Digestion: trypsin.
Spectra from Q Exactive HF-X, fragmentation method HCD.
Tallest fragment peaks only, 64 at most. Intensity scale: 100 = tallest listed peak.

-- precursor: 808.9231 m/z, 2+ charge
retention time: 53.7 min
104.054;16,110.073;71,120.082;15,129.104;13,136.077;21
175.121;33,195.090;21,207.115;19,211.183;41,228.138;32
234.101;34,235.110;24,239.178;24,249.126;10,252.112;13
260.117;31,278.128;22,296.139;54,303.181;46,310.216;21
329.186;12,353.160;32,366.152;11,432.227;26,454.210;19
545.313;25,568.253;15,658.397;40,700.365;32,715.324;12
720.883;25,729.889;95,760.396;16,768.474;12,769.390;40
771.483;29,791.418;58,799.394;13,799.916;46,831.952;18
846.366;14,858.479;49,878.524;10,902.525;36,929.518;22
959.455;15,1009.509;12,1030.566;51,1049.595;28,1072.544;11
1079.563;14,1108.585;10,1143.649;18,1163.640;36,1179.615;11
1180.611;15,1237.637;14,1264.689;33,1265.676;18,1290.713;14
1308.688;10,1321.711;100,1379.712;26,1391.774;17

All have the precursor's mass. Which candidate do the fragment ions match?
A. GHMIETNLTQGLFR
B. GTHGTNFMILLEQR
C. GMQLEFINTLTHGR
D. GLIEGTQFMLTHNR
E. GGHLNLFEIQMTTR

Answer: B
The b and y ions that match come to 3 for A, 20 for B, 1 for C, 1 for D and 2 for E.

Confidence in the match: 0.99
Matched peaks: 175.121 y1 | 303.181 y2 | 432.227 y3 | 545.313 y4 | 658.397 y5 | 771.483 y6 | 902.525 y7 | 1049.595 y8 | 1163.640 y9 | 1264.689 y10 | 1321.711 y11 | 729.889 y12++ | 296.139 b3 | 353.160 b4 | 454.210 b5 | 568.253 b6 | 715.324 b7 | 846.366 b8 | 959.455 b9 | 1072.544 b10 | 720.883 y12-H2O++ | 278.128 b3-H2O | 799.916 precursor-H2O++ | 195.090 int(HG) | 104.054 imm. M | 110.073 imm. H | 120.082 imm. F